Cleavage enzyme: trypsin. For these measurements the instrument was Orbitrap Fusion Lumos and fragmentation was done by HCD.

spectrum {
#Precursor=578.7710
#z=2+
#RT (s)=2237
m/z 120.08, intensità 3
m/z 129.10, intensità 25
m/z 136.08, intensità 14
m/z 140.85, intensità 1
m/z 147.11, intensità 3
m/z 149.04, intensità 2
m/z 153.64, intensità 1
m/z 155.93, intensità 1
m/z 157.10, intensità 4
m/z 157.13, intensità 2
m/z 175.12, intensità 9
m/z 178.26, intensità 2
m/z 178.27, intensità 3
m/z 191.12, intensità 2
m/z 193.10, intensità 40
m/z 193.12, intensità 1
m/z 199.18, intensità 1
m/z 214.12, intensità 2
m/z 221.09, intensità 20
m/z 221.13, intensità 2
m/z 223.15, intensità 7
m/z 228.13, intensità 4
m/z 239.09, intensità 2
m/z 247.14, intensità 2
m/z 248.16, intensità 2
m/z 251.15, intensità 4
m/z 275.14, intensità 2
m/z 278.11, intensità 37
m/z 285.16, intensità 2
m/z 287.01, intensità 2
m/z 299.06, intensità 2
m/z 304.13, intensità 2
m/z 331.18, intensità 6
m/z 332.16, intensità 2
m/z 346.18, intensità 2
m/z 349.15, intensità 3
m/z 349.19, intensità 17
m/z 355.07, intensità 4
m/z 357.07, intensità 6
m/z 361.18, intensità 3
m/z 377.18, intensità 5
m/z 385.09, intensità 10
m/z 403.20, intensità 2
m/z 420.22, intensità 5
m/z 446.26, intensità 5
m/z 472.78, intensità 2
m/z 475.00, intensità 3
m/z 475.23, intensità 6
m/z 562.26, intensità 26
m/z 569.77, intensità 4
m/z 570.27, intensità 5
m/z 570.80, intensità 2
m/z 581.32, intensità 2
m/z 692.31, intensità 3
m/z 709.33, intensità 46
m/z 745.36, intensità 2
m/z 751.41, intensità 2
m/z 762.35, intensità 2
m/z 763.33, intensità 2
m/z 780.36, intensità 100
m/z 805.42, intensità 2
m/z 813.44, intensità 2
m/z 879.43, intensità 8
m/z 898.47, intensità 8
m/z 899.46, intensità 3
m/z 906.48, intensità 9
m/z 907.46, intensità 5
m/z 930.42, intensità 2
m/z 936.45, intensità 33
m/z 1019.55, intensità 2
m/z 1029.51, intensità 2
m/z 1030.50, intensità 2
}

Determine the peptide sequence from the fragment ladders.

From precursor m/z 578.7710 and charge 2+, the neutral mass comes to 1155.527 Da.

y series (read from the C-terminus; start 19.018, water plus a proton):
y1 175.12: +156.10 = R
y 361.18: +186.06 = a gap consistent with W, or A + D, or E + G
y 475.23: +114.05 = N
y 562.26: +87.03 = S
y 709.33: +147.07 = F
y 780.36: +71.03 = A
y 879.43: +99.07 = V
y 936.45: +57.02 = G
Final y -> MH+: 220.08 = a gap consistent with G + Y

The b series goes from the N-terminus, and its starting value is a proton (1.007):
b2 221.09: +220.08 = a gap consistent with G + Y
b3 278.11: +57.02 = G
b4 377.18: +99.07 = V

So far the sequence reads <gap 220.08>GVAFSN<gap 186.06>R, with masses in place of the unread parts.

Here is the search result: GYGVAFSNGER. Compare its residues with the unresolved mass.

220.08 Da is GY, whose residues add up to 220.085.
186.06 Da is GE, whose residues add up to 186.064.
The peptide's calculated mass is 1155.531 Da.

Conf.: 0.99
Fragment assignments: F immonium 120.08, internal GV-CO 129.10, Y immonium 136.08, internal GV 157.10, y1 175.12, a2 193.10, b2 221.09, internal GVA 228.13, b3 278.11, internal FSN 349.15, a4 349.19, y3 361.18, b4 377.18, y4 475.23, y5 562.26, parent-H2O++ 569.77, parent-H2O++ 13C 570.27, y6 709.33, y7-H2O 762.35, y7-NH3 763.33, y7 780.36, y8 879.43, y9 936.45